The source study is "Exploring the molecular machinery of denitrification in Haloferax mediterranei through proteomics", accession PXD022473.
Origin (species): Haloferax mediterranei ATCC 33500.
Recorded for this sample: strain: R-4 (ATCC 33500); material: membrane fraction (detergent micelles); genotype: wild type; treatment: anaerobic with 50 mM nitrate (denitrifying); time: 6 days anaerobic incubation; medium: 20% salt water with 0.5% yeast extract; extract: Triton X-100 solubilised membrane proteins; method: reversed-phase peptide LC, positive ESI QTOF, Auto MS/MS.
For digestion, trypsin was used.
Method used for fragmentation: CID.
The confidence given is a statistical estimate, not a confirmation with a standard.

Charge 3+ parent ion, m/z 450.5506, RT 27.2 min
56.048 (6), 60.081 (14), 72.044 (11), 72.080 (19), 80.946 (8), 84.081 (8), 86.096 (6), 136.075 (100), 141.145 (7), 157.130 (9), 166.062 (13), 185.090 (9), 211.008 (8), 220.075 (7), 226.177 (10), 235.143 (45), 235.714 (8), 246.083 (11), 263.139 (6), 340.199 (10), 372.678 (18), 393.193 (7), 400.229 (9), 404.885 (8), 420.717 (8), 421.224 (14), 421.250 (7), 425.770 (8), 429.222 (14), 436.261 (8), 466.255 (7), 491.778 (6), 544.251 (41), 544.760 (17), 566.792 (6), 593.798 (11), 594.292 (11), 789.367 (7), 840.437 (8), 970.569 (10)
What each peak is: [(840.437, "y8"), (420.717, "y8(2+)"), (544.251, "y10(2+) +C(cam)S"), (593.798, "y11(2+) +V"), (263.139, "b2 +YV"), (235.143, "a2"), (185.090, "SP internal"), (72.080, "V immonium"), (84.081, "K-NH3 immonium"), (86.096, "L/I immonium"), (136.075, "Y immonium")]
Peptide call: YVC(cam)SPHAALGM(ox)K
Assignment confidence: 0.90
Other possibilities: none found
Calculated mass: 1348.6268 Da | Error: +2.4 ppm | Matched intensity: 48% | Protein's organism: Haloferax mediterranei